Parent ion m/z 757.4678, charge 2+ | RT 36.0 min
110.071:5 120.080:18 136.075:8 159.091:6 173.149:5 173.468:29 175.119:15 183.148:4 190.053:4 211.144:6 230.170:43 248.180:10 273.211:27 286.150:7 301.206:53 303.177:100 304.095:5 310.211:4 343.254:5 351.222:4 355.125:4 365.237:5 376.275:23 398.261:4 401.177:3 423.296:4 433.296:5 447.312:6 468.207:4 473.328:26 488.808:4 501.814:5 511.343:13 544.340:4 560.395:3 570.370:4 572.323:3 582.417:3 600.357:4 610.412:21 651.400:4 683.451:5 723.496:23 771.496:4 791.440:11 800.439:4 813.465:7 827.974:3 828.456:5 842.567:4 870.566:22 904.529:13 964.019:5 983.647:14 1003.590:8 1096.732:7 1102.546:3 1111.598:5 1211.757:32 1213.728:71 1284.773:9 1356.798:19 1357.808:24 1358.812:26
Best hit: (tmt)-APLVLFILDQR
Match confidence: 0.99
PTMs: a TMT 6/10/11-plex tag on the N-terminus
Precursor mass error: -1.3 ppm
Backbone bonds with an ion: 10 of 10
Neutral mass: 1512.921 Da
Annotated peaks:
110.071 5 unknown
120.080 18 immonium F
136.075 8 unknown
159.091 6 unknown
173.149 5 unknown
173.468 29 unknown
175.119 15 y1
183.148 4 int(PL-CO)
190.053 4 unknown
211.144 6 int(PL)
230.170 43 whole tag
248.180 10 unknown
273.211 27 a1
286.150 7 y2-NH3
301.206 53 b1
303.177 100 y2
304.095 5 unknown
310.211 4 int(PLV)
343.254 5 unknown
351.222 4 unknown
355.125 4 unknown
365.237 5 unknown
376.275 23 unknown
398.261 4 b2
401.177 3 y3-NH3
423.296 4 int(PLVL)
433.296 5 unknown
447.312 6 unknown
468.207 4 unknown
473.328 26 unknown
488.808 4 unknown
501.814 5 unknown
511.343 13 b3
544.340 4 unknown
560.395 3 unknown
570.370 4 unknown
572.323 3 unknown
582.417 3 a4
600.357 4 unknown
610.412 21 b4
651.400 4 unknown
683.451 5 int(PLVLFI)
723.496 23 b5
771.496 4 unknown
791.440 11 y6
800.439 4 unknown
813.465 7 unknown
827.974 3 unknown
828.456 5 unknown
842.567 4 a6
870.566 22 b6
904.529 13 y7
964.019 5 unknown
983.647 14 b7
1003.590 8 y8
1096.732 7 b8
1102.546 3 unknown
1111.598 5 unknown
1211.757 32 b9
1213.728 71 y10
1284.773 9 unknown
1356.798 19 unknown
1357.808 24 unknown
1358.812 26 unknown

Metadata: Organism(s): Thermochaetoides thermophila. Sample conditions: strain: CGMCC 3.17990; material: mycelium; medium: CCM medium; time: 3 days growth; temperature: 30, 50 and 55 °C mixed in one TMT set; fraction: 17. Cleaved with trypsin. Instrument: Q Exactive Plus; fragmentation: HCD.